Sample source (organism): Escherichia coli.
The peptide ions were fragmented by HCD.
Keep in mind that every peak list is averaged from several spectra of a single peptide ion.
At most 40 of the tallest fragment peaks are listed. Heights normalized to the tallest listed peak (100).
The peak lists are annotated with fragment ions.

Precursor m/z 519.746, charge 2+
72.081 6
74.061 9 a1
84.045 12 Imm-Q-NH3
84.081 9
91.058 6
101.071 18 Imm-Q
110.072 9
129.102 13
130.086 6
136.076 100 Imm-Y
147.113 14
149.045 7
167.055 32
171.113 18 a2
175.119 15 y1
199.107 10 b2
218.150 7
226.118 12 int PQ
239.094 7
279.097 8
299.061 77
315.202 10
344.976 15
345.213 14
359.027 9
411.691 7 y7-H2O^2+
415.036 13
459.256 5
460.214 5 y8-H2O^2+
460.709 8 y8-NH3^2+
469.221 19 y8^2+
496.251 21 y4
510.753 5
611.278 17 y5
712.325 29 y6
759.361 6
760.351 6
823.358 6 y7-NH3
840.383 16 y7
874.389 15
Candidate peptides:
1. TPQTN[Deamidated]SYAR: 99%
PTMs: deamidation on N5
Formula: C43H67N13O17
Theoretical neutral mass: 1037.4778 Da
Intensity explained: 52%
Backbone bonds with an ion: 6 of 8
Source protein: Protoporphyrinogen IX dehydrogenase [quinone] (hemG, P0ACB4)
Location: 98-106